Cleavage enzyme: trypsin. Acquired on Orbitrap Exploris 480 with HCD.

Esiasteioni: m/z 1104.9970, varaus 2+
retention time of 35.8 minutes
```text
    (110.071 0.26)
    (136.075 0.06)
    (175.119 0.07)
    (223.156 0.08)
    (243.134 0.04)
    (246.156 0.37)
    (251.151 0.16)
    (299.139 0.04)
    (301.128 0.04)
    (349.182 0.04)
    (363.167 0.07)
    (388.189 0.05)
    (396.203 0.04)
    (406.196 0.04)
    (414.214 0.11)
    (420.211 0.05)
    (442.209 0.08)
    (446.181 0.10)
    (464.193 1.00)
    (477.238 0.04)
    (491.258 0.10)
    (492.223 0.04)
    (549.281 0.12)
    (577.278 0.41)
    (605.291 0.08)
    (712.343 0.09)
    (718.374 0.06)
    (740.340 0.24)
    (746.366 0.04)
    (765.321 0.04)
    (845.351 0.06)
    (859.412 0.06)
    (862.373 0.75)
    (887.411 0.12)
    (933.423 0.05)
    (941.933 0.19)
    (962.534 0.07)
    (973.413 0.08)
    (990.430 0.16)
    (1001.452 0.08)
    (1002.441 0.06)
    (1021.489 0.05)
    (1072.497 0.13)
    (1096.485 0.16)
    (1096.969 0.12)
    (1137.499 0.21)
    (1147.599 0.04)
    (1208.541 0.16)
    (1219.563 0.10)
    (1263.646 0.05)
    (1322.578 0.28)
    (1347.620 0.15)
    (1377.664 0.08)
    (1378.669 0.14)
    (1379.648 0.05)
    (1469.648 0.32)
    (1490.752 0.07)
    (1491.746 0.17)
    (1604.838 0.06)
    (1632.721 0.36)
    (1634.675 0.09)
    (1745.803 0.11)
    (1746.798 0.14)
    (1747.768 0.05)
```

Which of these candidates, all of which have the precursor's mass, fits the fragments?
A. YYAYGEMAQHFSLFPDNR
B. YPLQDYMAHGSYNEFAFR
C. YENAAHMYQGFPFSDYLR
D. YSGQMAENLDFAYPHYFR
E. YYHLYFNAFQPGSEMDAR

E; YYHLYFNAFQPGSEMDAR. Matched b and y fragment ions: 2 for A, 1 for B, 1 for C, 2 for D and 21 for E.

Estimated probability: 0.99
Identified fragments: 464.19: b(3), 862.37: y(8), 577.28: b(4), 246.16: y(2), 1632.72: y(14), 1469.65: y(13), 1322.58: y(12), 110.07: H immonium, 740.34: b(5), 1137.50: y(10), 941.93: y(16)++, 990.43: y(9), 251.15: internal HL, 1208.54: y(11), 1096.49: prec-NH3++, 1347.62: b(10), 1746.80: y(15) 13C, 1072.50: b(8), 549.28: a(4), 887.41: b(6), 1745.80: y(15), 414.21: internal YHL, 1219.56: b(9), 446.18: b(3)-H2O, 712.34: a(5), 973.41: y(9)-NH3, 223.16: internal HL-CO, 1001.45: b(7), 175.12: y(1), 136.08: Y immonium, 845.35: y(8)-NH3, 859.41: a(6), 933.42: y(16)-NH3++, 301.13: internal YH, 765.32: y(7), 492.22: y(4), 299.14: a(2)